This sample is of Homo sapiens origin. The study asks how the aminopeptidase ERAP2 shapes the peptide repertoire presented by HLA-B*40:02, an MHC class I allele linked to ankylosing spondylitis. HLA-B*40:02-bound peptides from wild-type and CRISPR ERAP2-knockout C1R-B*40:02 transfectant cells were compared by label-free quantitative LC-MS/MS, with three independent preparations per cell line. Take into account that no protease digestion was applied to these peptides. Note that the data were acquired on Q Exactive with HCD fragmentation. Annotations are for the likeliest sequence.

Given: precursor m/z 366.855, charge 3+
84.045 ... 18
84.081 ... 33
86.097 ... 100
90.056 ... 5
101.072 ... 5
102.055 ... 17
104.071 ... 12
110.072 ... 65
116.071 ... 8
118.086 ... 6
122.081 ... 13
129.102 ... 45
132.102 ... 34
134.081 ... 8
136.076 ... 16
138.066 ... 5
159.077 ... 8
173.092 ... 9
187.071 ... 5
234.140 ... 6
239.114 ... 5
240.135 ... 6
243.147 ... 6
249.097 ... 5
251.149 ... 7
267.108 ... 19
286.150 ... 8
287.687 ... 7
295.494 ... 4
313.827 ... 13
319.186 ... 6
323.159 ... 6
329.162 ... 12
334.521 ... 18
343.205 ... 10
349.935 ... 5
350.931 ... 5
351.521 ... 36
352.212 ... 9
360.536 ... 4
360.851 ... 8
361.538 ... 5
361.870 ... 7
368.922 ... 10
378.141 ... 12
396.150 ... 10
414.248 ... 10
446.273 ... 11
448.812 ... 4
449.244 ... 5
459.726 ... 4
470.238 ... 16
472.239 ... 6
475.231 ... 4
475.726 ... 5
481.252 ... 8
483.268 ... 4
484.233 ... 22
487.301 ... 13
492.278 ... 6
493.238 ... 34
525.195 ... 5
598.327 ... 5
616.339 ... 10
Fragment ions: 132.102 -> y1, 446.273 -> y4, 287.687 -> y5^2, 352.212 -> y6^2, 481.252 -> y8^2, 267.108 -> b2, 396.150 -> b3, 525.195 -> b4, 484.233 -> b8^2, 343.205 -> y6-H2O^2, 249.097 -> b2-H2O, 378.141 -> b3-H2O, 475.231 -> b8-H2O^2, 239.114 -> a2, 360.851 -> p-H2O^3, 159.077 -> internal SA, 414.248 -> internal EKR, 84.045 -> immonium E-H2O, 84.081 -> immonium K-NH3, 86.097 -> immonium L/I, 102.055 -> immonium E, 110.072 -> immonium H
Proposed sequence: HEEEKRSAL (secure)
Monoisotopic mass: 1097.5465 Da
Share of listed intensity explained: 50%
Backbone bonds with an ion: 6 of 8
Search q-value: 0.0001
Protein match: Kinesin-like protein KIF13B (KIF13B, Q9NQT8)
Position in protein: 618-626
Species: Homo sapiens
Measured neutral mass: 1097.543 Da